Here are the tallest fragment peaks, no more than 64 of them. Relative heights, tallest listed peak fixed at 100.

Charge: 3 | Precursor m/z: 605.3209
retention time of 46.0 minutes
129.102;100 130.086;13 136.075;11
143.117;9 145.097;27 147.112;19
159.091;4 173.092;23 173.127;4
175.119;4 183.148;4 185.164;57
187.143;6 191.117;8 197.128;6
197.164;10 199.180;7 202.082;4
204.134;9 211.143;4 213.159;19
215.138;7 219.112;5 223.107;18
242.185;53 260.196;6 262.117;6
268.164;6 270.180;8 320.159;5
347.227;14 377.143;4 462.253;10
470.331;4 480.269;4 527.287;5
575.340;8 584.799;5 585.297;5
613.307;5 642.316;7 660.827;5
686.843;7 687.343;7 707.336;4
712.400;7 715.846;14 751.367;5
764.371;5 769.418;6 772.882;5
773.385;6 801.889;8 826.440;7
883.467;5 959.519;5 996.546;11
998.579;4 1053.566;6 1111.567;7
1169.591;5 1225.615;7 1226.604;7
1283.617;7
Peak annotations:
147.112	y1 +K
260.196	y2 +L
347.227	y3 +S
462.253	y4 +D
575.340	y5 +L
712.400	y6 +H
826.440	y7 +N
996.546	y9 +GL
1111.567	y10 +D
1225.615	y11 +N
613.307	y11^2
686.843	y12^2 +F
772.882	y14^2 +TA
270.180	b2 +(cam)-VI
130.086	y1-NH3
764.371	y14-NH3^2
129.102	a1
242.185	a2
145.097	internal TA-CO
173.092	internal TA
187.143	internal IT-CO
191.117	internal AF-CO
197.128	internal IT-H2O
215.138	internal IT
219.112	internal AF
262.117	internal FN
320.159	internal TAF
377.143	internal FND
687.343	y12^2 iso1
773.385	y14^2 iso1
Candidates:
1. (cam)-VITAFNDGLNHLDSLK, probability 0.70
Measured neutral mass: 1812.941 Da

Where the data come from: Sample conditions: material: lung. Peptides were generated by digestion with trypsin. Which fragmentation method? HCD.